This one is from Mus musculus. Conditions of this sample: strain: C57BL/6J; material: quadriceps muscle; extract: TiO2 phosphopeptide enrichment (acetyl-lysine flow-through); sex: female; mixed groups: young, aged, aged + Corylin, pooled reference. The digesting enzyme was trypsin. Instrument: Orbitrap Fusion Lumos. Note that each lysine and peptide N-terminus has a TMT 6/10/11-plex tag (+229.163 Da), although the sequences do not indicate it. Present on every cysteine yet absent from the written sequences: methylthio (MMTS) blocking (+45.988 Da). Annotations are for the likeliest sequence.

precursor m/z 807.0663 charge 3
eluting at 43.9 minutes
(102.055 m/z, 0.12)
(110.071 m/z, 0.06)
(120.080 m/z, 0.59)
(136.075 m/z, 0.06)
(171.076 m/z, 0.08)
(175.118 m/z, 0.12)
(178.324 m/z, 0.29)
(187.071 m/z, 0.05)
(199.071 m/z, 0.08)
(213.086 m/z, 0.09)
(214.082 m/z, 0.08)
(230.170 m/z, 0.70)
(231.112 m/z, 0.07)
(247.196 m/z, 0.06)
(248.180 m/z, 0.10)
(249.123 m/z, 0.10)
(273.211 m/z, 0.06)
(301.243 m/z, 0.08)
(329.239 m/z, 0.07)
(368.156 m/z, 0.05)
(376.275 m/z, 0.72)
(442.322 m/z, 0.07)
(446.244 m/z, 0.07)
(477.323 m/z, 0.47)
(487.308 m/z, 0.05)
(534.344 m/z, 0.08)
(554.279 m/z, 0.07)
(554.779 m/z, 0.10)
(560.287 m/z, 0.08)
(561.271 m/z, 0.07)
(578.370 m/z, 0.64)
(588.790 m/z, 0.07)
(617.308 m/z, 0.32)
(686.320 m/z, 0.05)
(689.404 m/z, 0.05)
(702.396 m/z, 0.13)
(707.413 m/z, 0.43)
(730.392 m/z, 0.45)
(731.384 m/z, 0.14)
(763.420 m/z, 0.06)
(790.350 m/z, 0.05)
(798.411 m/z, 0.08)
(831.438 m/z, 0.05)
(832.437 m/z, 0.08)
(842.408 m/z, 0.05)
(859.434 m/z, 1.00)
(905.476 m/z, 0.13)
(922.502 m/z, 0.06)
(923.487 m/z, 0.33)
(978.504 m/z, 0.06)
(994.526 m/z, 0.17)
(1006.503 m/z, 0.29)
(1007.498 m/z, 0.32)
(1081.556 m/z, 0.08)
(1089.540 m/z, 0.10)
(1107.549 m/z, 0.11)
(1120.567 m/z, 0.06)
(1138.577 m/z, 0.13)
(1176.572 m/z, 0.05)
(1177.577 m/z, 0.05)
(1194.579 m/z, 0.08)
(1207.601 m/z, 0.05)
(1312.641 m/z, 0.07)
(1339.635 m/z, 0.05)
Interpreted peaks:
  376.275 y1 +K
  477.323 y2 +T
  578.370 y3 +T
  707.413 y4 +E
  923.487 y6 +N(deam)T
  994.526 y7 +A
  1081.556 y8 +S
  1138.577 y9 +G
  1312.641 y11 +SS
  446.244 b2 +SE
  560.287 b3 +N
  617.308 b4 +G
  730.392 b5 +L
  859.434 b6 +E
  1006.503 b7 +F
  1107.549 b8 +T
  1194.579 b9 +S
  689.404 y4-H2O
  905.476 y6-H2O
  1120.567 y9-H2O
  1207.601 y10-H2O
  842.408 b6-NH3
  1089.540 b8-H2O
  1176.572 b9-H2O
  702.396 a5
  831.438 a6
  978.504 a7
  187.071 AN(deam) internal
  231.112 FT-H2O internal
  249.123 FT internal
  102.055 E immonium
  120.080 F immonium
  230.170 cleaved tag
  1007.498 b7 13C
  1177.577 b9-H2O 13C
Ranked matches:
  SENGLEFTSSGSAN(deam)TETTK (confidence 0.95)
Modified residues: deamidation on N14 | Precursor error: -1.4 ppm | From protein: Non-selective voltage-gated ion channel VDAC1 (Vdac1, Q60932) | Organism: Mus musculus | Measured neutral mass: 2418.177 Da | Residues the ladder does not order: S1-E2, N14-T15